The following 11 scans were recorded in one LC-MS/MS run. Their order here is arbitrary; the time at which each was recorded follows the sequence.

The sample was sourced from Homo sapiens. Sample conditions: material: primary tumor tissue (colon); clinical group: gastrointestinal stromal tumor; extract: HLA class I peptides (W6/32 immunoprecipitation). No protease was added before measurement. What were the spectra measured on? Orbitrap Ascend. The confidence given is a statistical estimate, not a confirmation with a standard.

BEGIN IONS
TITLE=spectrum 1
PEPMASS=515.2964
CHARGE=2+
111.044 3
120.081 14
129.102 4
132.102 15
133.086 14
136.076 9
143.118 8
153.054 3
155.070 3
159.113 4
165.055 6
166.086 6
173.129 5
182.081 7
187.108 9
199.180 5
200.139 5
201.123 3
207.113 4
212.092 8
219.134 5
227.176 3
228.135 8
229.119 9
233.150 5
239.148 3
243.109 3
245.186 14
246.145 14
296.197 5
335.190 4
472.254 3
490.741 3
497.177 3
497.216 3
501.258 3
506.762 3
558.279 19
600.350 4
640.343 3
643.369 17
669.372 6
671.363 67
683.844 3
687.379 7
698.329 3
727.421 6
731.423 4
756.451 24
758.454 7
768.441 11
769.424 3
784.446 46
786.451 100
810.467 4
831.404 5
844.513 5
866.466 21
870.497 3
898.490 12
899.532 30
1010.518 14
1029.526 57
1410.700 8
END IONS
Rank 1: RSWAGIINL
P(correct): 99%
Ion assignments: 132.102 -> y1, 199.180 -> II-CO internal, 227.176 -> II internal, 228.135 -> y2-H2O, 229.119 -> y2-NH3, 246.145 -> y2, 501.258 -> b4, 558.279 -> b5, 643.369 -> a6, 671.363 -> b6, 756.451 -> a7, 769.424 -> y7-NH3, 784.446 -> b7, 786.451 -> y7, 870.497 -> a8, 898.490 -> b8
Recorded at 102.9 min

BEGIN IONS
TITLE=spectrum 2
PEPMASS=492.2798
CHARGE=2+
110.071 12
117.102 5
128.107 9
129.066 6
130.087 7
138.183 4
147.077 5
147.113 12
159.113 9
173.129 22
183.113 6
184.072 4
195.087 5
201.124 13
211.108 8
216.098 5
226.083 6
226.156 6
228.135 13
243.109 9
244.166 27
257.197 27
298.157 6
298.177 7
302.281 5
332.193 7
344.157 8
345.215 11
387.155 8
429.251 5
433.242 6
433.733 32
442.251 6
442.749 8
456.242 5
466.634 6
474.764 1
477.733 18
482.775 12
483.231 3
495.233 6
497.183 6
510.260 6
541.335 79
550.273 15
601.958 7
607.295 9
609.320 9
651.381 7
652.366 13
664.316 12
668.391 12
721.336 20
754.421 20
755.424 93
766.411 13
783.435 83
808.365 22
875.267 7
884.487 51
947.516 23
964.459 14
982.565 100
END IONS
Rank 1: VTNQPVTPK
P(correct): 99%
Ion assignments: 130.087 -> y1-NH3, 147.113 -> y1, 173.129 -> a2, 183.113 -> b2-H2O, 201.124 -> b2, 226.156 -> y2-H2O, 244.166 -> y2, 298.177 -> PVT internal, 344.157 -> TNQ internal, 345.215 -> y3, 442.749 -> y8(2+), 541.335 -> y5, 651.381 -> y6-H2O, 652.366 -> y6-NH3, 766.411 -> y7-NH3, 783.435 -> y7, 884.487 -> y8
Recorded at 17.9 min

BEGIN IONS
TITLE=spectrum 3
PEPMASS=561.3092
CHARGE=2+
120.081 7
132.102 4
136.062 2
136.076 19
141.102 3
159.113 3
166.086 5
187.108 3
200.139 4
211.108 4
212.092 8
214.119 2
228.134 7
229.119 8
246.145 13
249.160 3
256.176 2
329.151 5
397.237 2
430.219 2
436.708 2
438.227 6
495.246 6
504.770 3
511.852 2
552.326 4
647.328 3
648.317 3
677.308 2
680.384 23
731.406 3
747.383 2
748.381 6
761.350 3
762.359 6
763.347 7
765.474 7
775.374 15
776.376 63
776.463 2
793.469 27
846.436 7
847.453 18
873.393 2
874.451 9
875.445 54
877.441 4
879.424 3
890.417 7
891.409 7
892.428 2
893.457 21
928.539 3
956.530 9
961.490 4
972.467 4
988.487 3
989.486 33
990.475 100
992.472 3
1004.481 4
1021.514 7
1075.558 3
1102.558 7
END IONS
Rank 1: RVPAQQLYF
P(correct): 99%
Ion assignments: 120.081 -> imm(F), 136.076 -> imm(Y), 166.086 -> y1, 256.176 -> b2, 329.151 -> y2, 397.237 -> b7(2+), 552.326 -> b5, 680.384 -> b6, 765.474 -> a7, 793.469 -> b7, 928.539 -> a8, 956.530 -> b8
Recorded at 76.0 min

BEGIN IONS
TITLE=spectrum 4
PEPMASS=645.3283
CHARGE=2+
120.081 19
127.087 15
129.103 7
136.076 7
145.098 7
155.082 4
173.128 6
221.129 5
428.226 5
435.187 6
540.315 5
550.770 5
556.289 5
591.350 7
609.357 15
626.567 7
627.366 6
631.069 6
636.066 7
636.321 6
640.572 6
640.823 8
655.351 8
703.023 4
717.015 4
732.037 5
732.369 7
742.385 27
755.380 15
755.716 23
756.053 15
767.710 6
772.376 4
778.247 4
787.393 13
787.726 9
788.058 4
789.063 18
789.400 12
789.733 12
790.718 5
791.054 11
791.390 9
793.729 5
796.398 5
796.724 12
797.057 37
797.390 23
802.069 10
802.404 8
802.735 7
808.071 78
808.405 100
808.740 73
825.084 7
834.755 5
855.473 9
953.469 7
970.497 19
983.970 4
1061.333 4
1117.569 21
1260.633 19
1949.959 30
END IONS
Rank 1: ATFDLSVQGSHK
P(correct): 99%
Ion assignments: 120.081 -> imm(F), 129.103 -> y1-H2O, 145.098 -> a2, 155.082 -> b2-H2O, 428.226 -> y4, 435.187 -> b4, 550.770 -> y10-NH3(2+), 556.289 -> y5, 636.321 -> p-H2O(2+), 655.351 -> y6, 742.385 -> y7, 855.473 -> y8, 953.469 -> y9-NH3, 970.497 -> y9, 1117.569 -> y10
Recorded at 52.4 min

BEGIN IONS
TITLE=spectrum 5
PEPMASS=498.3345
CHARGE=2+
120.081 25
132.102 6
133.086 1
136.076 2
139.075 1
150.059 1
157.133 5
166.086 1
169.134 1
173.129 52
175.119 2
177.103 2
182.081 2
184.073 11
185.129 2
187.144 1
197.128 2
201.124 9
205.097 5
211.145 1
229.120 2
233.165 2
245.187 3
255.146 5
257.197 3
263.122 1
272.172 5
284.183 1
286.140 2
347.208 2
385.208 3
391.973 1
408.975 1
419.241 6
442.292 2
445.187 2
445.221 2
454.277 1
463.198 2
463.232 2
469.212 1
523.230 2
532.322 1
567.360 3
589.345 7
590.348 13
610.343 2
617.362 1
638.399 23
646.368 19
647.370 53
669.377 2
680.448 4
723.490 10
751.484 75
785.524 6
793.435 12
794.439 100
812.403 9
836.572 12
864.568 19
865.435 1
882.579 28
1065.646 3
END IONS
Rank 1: IPSRLLAIL
P(correct): 95%
Ion assignments: 132.102 -> y1, 211.145 -> b2, 245.187 -> y2, 284.183 -> b5(2+), 454.277 -> b4, 567.360 -> b5, 638.399 -> PSRLLA internal, 680.448 -> b6, 723.490 -> a7, 751.484 -> b7, 785.524 -> y7, 836.572 -> a8, 864.568 -> b8, 882.579 -> y8
Recorded at 109.9 min

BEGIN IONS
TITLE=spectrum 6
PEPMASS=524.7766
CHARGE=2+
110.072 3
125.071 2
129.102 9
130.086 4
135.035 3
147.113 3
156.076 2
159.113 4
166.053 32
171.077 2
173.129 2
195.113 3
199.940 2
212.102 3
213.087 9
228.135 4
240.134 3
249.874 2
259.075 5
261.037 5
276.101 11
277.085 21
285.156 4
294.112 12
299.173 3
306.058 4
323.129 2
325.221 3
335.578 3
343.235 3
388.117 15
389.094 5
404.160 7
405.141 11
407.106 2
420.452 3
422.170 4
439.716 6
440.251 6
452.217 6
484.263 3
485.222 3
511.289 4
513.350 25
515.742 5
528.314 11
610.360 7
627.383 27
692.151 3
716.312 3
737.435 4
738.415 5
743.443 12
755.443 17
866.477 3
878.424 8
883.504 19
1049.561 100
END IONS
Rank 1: KTINAVQQM[+15.9949]
P(correct): 99%
Ion assignments: 166.053 -> y1, 276.101 -> y2-H2O, 277.085 -> y2-NH3, 285.156 -> NAV internal, 294.112 -> y2, 299.173 -> INA internal, 325.221 -> b3-H2O, 343.235 -> b3, 404.160 -> y3-H2O, 405.141 -> y3-NH3, 422.170 -> y3, 440.251 -> b4-NH3, 511.289 -> b5-NH3, 528.314 -> b5, 610.360 -> b6-NH3, 627.383 -> b6, 737.435 -> b7-H2O, 738.415 -> b7-NH3, 755.443 -> b7, 866.477 -> b8-NH3, 883.504 -> b8
Recorded at 18.8 min

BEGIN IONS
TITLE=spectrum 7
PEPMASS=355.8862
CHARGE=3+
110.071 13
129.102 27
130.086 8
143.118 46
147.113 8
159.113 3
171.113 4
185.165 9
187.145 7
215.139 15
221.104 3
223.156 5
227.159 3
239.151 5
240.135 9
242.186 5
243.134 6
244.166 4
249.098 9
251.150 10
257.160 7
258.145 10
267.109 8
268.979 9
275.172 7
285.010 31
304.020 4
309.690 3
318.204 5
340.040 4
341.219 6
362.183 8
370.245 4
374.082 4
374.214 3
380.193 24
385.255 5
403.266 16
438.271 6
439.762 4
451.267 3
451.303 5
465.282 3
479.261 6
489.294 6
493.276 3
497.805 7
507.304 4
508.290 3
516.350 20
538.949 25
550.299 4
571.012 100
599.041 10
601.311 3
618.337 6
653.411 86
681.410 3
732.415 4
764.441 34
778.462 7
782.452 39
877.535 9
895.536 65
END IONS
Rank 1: AVIEHLKQK
P(correct): 99%
Ion assignments: 110.071 -> imm(H), 129.102 -> y1-H2O, 130.086 -> y1-NH3, 143.118 -> a2, 147.113 -> y1, 171.113 -> b2, 215.139 -> IE-CO internal, 223.156 -> HL-CO internal, 242.186 -> LK internal, 243.134 -> IE internal, 249.098 -> EH-H2O internal, 251.150 -> HL internal, 257.160 -> y2-H2O, 258.145 -> y2-NH3, 267.109 -> EH internal, 275.172 -> y2, 362.183 -> IEH-H2O internal, 370.245 -> LKQ internal, 380.193 -> IEH internal, 385.255 -> y3-H2O, 403.266 -> y3, 439.762 -> y7-NH3(2+), 451.267 -> b8-H2O(2+), 479.261 -> VIEH internal, 489.294 -> y8-NH3(2+), 493.276 -> IEHL internal, 497.805 -> y8(2+), 507.304 -> HLKQ internal, 508.290 -> EHLK internal, 516.350 -> y4, 550.299 -> b5, 653.411 -> y5, 764.441 -> y6-H2O, 782.452 -> y6, 895.536 -> y7
Recorded at 20.1 min

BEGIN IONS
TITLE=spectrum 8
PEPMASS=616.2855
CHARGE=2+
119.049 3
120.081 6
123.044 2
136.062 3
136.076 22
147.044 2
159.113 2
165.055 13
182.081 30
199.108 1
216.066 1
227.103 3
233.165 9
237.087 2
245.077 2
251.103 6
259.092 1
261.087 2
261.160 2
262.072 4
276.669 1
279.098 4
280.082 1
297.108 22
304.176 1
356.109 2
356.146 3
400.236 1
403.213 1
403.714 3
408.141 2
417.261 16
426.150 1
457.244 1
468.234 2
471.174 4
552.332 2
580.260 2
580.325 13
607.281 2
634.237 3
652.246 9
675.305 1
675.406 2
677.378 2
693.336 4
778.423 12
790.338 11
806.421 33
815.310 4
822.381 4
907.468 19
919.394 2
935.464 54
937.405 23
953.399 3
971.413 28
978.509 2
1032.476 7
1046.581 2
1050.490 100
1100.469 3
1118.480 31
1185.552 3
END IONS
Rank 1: IFRYPEEDY
P(correct): 99%
Ion assignments: 120.081 -> imm(F), 136.076 -> imm(Y), 182.081 -> y1, 199.108 -> PE-CO internal, 227.103 -> PE internal, 233.165 -> a2, 245.077 -> ED internal, 259.092 -> EE internal, 261.160 -> b2, 279.098 -> y2-H2O, 297.108 -> y2, 304.176 -> FR internal, 356.146 -> PEE internal, 400.236 -> b3-NH3, 403.714 -> b6(2+), 408.141 -> y3-H2O, 417.261 -> b3, 426.150 -> y3, 468.234 -> b7(2+), 471.174 -> PEED internal, 552.332 -> a4, 580.325 -> b4, 607.281 -> p-H2O(2+), 634.237 -> y5-H2O, 652.246 -> y5, 677.378 -> b5, 778.423 -> a6, 806.421 -> b6, 815.310 -> y6, 907.468 -> a7, 935.464 -> b7, 953.399 -> y7-H2O, 971.413 -> y7, 1032.476 -> b8-H2O, 1050.490 -> b8, 1100.469 -> y8-H2O, 1118.480 -> y8
Recorded at 69.2 min

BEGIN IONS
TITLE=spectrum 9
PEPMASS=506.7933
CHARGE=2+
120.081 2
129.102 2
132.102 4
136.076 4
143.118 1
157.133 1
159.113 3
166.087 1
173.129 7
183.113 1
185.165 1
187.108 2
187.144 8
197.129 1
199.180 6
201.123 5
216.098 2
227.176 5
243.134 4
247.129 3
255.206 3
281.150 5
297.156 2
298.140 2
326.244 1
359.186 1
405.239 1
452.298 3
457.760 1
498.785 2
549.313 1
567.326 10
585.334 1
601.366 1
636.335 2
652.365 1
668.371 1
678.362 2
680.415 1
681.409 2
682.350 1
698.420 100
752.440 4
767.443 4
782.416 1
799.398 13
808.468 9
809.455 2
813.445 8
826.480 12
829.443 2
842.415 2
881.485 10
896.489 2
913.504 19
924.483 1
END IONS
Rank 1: VSQPRLAEL
P(correct): 99%
Ion assignments: 132.102 -> y1, 159.113 -> a2, 187.108 -> b2, 216.098 -> SQ internal, 243.134 -> y2-H2O, 297.156 -> b3-H2O, 298.140 -> b3-NH3, 567.326 -> PRLAE internal, 601.366 -> y5, 680.415 -> y6-H2O, 681.409 -> b6, 698.420 -> y6, 752.440 -> b7, 808.468 -> y7-H2O, 809.455 -> y7-NH3, 826.480 -> y7, 881.485 -> b8, 896.489 -> y8-NH3, 913.504 -> y8
Recorded at 63.7 min

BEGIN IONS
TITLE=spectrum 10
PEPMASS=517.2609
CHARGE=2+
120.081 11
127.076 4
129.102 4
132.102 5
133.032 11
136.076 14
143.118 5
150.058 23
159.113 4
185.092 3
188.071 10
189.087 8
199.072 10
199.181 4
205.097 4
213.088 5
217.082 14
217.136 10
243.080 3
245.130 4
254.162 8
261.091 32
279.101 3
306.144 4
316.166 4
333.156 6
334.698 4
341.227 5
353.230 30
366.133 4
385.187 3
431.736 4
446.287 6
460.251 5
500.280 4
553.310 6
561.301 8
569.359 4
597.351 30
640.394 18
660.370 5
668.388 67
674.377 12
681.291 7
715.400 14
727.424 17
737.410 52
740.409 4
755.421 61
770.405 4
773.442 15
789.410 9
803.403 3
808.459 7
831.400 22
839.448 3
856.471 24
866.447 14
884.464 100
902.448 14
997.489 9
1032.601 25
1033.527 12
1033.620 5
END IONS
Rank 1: RPVPFASEM
P(correct): 99%
Ion assignments: 120.081 -> imm(F), 150.058 -> y1, 189.087 -> SE-CO internal, 199.072 -> SE-H2O internal, 217.082 -> SE internal, 245.130 -> PF internal, 254.162 -> b2, 261.091 -> y2-H2O, 279.101 -> y2, 306.144 -> FAS internal, 316.166 -> PFA internal, 334.698 -> b6(2+), 353.230 -> b3, 366.133 -> y3, 569.359 -> a5, 597.351 -> b5, 640.394 -> a6, 668.388 -> b6, 681.291 -> y6, 727.424 -> a7, 737.410 -> b7-H2O, 755.421 -> b7, 856.471 -> a8, 866.447 -> b8-H2O, 884.464 -> b8
Recorded at 66.7 min

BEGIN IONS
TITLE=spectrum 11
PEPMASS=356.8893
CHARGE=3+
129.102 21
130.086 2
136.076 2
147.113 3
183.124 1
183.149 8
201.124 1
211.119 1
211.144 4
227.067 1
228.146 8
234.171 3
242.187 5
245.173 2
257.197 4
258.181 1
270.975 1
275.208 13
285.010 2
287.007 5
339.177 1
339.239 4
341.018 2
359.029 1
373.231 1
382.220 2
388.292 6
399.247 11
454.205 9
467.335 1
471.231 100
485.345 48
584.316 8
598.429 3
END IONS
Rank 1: RAQDLPLKK
P(correct): 99%
Ion assignments: 129.102 -> y1-H2O, 130.086 -> y1-NH3, 147.113 -> y1, 183.149 -> LP-CO internal, 211.119 -> b2-NH3, 211.144 -> LP internal, 228.146 -> b2, 242.187 -> LK internal, 257.197 -> y2-H2O, 258.181 -> y2-NH3, 275.208 -> y2, 339.177 -> b3-NH3, 339.239 -> PLK internal, 388.292 -> y3, 454.205 -> b4-NH3, 467.335 -> y4-H2O, 471.231 -> b4, 485.345 -> y4, 584.316 -> b5, 598.429 -> y5
Recorded at 21.4 min